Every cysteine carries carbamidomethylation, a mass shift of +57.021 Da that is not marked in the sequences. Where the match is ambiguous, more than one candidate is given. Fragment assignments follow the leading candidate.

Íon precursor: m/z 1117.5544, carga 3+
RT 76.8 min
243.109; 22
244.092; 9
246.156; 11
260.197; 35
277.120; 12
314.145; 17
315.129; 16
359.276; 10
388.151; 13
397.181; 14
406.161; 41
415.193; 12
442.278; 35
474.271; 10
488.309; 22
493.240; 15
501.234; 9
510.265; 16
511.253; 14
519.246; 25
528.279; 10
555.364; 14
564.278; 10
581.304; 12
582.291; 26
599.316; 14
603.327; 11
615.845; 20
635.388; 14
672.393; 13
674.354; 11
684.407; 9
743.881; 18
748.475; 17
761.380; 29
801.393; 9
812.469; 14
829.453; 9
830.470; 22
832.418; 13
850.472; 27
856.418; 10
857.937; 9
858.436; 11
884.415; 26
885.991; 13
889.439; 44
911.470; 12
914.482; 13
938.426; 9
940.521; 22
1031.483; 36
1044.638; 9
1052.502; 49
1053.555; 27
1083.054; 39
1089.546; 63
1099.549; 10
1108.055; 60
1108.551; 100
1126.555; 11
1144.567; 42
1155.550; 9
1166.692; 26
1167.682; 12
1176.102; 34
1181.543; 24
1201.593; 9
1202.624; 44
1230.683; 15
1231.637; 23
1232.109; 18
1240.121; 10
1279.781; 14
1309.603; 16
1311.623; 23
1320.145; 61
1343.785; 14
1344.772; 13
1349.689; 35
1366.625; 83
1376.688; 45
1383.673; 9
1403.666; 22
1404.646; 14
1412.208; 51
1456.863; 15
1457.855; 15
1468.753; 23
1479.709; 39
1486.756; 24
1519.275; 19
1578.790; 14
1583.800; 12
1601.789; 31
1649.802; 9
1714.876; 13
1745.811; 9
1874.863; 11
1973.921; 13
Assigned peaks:
y22^2: 1320.145
y24^2: 1412.208
y23^2: 1376.688
y19^2: 1083.054
y4: 442.278
y20^2: 1176.102
y10: 1166.692
b7-NH3: 582.291
y22-NH3^2: 1311.623
y25^2: 1468.753
y24-NH3^2: 1403.666
y8: 940.521
b3: 243.109
y26^2: 1519.275
b4: 314.145
int. EAN: 315.129
b6-H2O: 510.265
y11: 1279.781
b6-NH3: 511.253
b5-H2O: 397.181
y7: 812.469
b7: 599.316
y5: 555.364
y16-H2O^2: 914.482
b7-H2O: 581.304
b5: 415.193
y21^2: 1240.121
b6: 528.279
y6: 684.407
Suggested sequence: NAGATLAICQWGFDDEANHLLLQQELPAVR (confidence 0.99)
Modified residues: only the fixed ones | Molecular formula: C147H228N42O46S | Error: -3.0 ppm | Matched intensity: 30% | Cleavages seen: 16 of 29 | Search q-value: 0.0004 | Source protein: T-complex protein 1 subunit epsilon (PSYICH_LOCUS14974, A0A9P0GH00) | Protein positions: 295-324 | Taxon: Psylliodes chrysocephalus | Observed mass: 3349.641 Da | Order not shown by the fragments: N1-G3, G12-H19, P27-R30
Probable second peptide in the scan: ILGTHIIGPAAGELINEAVLGQEYGASAEDIAR [z=3] - y2 246.156, y4 474.271, b6 635.388, b7 748.475, y7 761.380, y8 832.418, y9 889.439, y10 1052.502, y11 1181.543, b13 1230.683, y12 1309.603, y13 1366.625, b15 1456.863, y14 1479.709, y15 1578.790

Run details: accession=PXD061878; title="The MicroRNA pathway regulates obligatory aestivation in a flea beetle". Source species: Psylliodes chrysocephalus. Sample details: material: whole body, adult females (pool of 4). Digestion enzyme: trypsin. Fragmentation was carried out by HCD, with Q Exactive as the instrument.